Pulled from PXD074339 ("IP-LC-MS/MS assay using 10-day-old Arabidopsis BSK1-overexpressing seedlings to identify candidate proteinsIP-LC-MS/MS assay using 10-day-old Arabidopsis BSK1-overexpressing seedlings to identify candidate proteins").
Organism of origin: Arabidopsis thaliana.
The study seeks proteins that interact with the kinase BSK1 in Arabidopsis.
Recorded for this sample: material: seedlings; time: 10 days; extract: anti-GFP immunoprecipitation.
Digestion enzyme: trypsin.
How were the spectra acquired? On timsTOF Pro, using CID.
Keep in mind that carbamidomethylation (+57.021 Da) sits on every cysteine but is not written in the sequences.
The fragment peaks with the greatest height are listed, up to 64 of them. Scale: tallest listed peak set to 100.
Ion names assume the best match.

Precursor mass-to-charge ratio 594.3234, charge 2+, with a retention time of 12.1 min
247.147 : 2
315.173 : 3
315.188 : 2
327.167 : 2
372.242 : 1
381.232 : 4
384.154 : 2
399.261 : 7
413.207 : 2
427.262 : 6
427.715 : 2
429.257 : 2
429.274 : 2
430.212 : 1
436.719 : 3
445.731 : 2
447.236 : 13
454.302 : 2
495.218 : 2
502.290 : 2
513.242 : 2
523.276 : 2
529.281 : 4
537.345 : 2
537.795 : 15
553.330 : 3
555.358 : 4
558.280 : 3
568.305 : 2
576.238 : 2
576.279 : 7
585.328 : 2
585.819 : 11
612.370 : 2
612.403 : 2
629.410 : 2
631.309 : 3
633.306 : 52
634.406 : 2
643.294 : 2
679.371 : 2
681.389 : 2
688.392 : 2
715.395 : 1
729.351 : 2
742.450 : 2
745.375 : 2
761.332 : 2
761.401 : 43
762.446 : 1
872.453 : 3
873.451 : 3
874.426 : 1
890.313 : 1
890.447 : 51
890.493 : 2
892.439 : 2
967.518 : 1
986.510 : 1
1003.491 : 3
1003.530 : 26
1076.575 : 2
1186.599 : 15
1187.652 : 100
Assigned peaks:
y4	447.236
y5	576.279
y6	633.306
y7	761.401
y8	890.447
y8 2+	445.731
y9	1003.530
y10 2+	537.795
b4	427.262
b5	555.358
b6	612.370
y4-NH3	430.212
y5-H2O	558.280
y8-H2O 2+	436.719
y9-NH3	986.510
y10-NH3 2+	529.281
b5-H2O	537.345
p-H2O 2+	585.328
p-NH3 2+	585.819
p	1187.652
internal EKG	315.173
First choice: LAIEKGESQGR, probability 99%
Molecular formula: C49H86N16O18
Calculated mass: 1186.6306 Da
Mass error: +1.4 ppm
Intensity explained: 77%
Bonds covered: 7 of 10
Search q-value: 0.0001
Order not fixed by the main ion series: S8-R11